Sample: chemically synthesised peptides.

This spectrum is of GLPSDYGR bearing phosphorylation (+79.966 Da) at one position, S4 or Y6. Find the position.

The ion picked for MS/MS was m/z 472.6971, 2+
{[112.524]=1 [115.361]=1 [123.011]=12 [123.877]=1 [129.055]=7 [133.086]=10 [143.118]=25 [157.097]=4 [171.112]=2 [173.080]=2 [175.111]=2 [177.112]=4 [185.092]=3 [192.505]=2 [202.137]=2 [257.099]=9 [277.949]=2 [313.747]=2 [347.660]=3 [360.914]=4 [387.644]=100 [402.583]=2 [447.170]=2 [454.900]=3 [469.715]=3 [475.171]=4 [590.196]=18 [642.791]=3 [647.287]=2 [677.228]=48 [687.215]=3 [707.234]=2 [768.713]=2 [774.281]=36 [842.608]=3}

Y6 bears the modification, and the peptide is GLPSDY[Phospho]GR. y3 at 475.171 and y4 at 590.196 will fit Y6 but will not fit S4.

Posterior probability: 99%
Explained peaks:
- 143.118: a2
- 157.097: int(PS-CO)
- 171.112: b2
- 185.092: int(PS)
- 387.644: y6(2+)
- 475.171: y3
- 590.196: y4
- 677.228: y5
- 774.281: y6